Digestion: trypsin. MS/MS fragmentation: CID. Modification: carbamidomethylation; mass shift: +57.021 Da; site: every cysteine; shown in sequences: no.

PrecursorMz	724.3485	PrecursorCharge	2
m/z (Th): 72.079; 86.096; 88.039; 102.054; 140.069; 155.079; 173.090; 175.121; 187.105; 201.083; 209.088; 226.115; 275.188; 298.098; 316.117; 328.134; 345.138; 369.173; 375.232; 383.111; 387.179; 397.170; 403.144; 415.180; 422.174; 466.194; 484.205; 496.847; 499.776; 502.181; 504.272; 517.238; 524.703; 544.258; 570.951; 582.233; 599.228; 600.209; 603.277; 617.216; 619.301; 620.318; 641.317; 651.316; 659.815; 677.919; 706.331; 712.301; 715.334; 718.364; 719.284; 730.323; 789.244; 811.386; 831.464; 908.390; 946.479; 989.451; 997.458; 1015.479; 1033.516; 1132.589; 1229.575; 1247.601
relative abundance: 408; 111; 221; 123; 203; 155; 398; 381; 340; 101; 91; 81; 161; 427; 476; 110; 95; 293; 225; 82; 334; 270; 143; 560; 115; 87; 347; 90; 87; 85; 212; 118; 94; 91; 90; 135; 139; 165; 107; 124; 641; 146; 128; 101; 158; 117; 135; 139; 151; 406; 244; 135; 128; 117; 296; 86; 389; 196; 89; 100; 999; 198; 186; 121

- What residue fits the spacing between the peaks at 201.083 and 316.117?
  The spacing comes out at 115.034. That corresponds to aspartate (D), residue mass 115.027.

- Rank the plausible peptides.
  #1 EADVSDLVDETVR - 99%

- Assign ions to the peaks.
  175.121 = y1 | 375.232 = y3 | 504.272 = y4 | 619.301 = y5 | 718.364 = y6 | 831.464 = y7 | 946.479 = y8 | 1033.516 = y9 | 1132.589 = y10 | 1247.601 = y11 | 659.815 = y12++ | 201.083 = b2 | 316.117 = b3 | 415.180 = b4 | 730.323 = b7 | 1229.575 = y11-H2O | 651.316 = y12-NH3++ | 298.098 = b3-H2O | 397.170 = b4-H2O | 484.205 = b5-H2O | 599.228 = b6-H2O | 712.301 = b7-H2O | 811.386 = b8-H2O | 102.054 = a1 | 173.090 = a2 | 715.334 = precursor-H2O++ | 187.105 = VS internal | 72.079 = imm V | 86.096 = imm L/I | 88.039 = imm D

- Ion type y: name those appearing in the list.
  y1, y3, y4, y5, y6, y7, y8, y9, y10, y11 and y12.